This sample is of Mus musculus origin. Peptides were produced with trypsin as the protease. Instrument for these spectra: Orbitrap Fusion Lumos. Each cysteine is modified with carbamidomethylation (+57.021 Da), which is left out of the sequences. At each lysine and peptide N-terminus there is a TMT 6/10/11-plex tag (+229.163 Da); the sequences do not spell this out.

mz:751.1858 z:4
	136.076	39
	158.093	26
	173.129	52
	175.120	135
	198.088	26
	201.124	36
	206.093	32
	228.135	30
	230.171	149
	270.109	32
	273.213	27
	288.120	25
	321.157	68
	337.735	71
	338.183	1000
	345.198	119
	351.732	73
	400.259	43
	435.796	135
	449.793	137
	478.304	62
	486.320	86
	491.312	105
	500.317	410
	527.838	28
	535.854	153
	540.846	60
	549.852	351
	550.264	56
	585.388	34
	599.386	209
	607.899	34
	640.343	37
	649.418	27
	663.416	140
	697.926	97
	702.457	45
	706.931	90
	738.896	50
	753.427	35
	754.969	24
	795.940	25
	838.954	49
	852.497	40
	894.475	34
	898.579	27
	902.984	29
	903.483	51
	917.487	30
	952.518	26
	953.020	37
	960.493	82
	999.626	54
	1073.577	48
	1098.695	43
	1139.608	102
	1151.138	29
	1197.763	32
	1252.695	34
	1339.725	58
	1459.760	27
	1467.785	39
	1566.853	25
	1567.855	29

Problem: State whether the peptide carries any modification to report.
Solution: No, there is none to report.

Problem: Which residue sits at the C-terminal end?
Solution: R, that is, arginine.

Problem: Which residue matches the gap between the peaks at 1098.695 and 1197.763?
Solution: The gap is 99.068, which matches valine (V), residue mass 99.068.

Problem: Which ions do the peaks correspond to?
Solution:
175.120  y1 +R
338.183  y2 +Y
550.264  y4 +PD
738.896  y13²⁺
838.954  y15²⁺ +SI
902.984  y16²⁺ +Q
952.518  y17²⁺ +V
345.198  b1 +D
702.457  b2 +K
351.732  b2²⁺
400.259  b3²⁺ +P
898.579  b4 +V
449.793  b4²⁺
999.626  b5 +T
500.317  b5²⁺
1098.695  b6 +V
549.852  b6²⁺
1197.763  b7 +V
599.386  b7²⁺
663.416  b8²⁺ +Q
706.931  b9²⁺ +S
158.093  y1-NH3
321.157  y2-NH3
960.493  y8-NH3
1073.577  y9-NH3
1459.760  y13-NH3
894.475  y16-NH3²⁺
491.312  b5-H2O²⁺
540.846  b6-H2O²⁺
697.926  b9-H2O²⁺
173.129  int. VT-CO
201.124  int. VT
228.135  int. VQ
270.109  int. GTE-H2O
288.120  int. GTE
136.076  imm Y
230.171  whole tag
903.483  y16²⁺ isotope
953.020  y17²⁺ isotope

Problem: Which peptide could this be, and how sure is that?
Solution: DKPVTVVQSIGTEVIGTLRPDYR (prob. 99%)